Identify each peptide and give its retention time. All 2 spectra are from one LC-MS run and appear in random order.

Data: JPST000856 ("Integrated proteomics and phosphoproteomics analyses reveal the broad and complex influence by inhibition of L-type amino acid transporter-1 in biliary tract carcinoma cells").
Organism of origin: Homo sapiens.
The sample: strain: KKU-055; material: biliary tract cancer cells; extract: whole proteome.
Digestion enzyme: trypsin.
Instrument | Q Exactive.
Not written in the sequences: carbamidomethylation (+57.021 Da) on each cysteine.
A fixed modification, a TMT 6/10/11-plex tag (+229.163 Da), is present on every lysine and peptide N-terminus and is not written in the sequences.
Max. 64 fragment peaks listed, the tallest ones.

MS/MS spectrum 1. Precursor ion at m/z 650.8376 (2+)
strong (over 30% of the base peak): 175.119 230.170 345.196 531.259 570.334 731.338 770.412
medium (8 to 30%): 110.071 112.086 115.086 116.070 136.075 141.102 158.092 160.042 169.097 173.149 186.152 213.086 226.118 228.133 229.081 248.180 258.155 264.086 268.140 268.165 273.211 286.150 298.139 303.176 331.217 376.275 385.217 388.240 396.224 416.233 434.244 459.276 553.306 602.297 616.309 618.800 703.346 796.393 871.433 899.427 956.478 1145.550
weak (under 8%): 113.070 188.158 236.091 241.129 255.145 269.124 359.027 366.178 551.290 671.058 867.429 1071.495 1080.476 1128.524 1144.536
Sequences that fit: {"N[+0.9840]AN[+0.9840]AEPAVQR": "99%"}
Interpreted peaks: imm. R-NH3 = 112.086, PA-CO internal = 141.102, y1-NH3 = 158.092, PA internal = 169.097, y1 = 175.119, VQ internal = 228.133, tag ion = 230.170, PAV internal = 268.165, y2-NH3 = 286.150, AEP internal = 298.139, y2 = 303.176, b1 = 345.196, y3-NH3 = 385.217, a2 = 388.240, PAVQ internal = 396.224, b2 = 416.233, b3 = 531.259, y5-NH3 = 553.306, y5 = 570.334, b4 = 602.297, a5 = 703.346, b5 = 731.338, y7 = 770.412, y8-H2O = 867.429, a7 = 871.433, b7 = 899.427, y9 = 956.478
Recorded at 45.6 min

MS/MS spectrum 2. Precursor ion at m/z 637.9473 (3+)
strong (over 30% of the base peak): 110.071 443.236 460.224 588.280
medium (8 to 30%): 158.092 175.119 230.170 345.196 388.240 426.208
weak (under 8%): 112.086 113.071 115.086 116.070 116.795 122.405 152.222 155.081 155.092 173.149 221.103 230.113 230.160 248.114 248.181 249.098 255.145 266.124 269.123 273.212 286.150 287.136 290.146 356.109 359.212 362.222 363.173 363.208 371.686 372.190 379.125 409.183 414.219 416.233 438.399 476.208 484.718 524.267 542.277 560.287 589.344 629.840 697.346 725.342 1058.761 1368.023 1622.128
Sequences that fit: {"DN[+0.9840]QHQDEAEGDPGNR": "98%"}
Interpreted peaks: imm. H = 110.071, imm. R-NH3 = 112.086, PG internal = 155.081, y1-NH3 = 158.092, y1 = 175.119, tag ion = 230.170, QH internal = 266.124, PGN internal = 269.123, b1 = 345.196, b4^2+ = 363.173, y4-NH3 = 426.208, y4 = 443.236, b2 = 460.224, b6-NH3^2+ = 476.208, b6^2+ = 484.718, a3 = 560.287, b3 = 588.280, a4 = 697.346, b4 = 725.342
Recorded at 36.0 min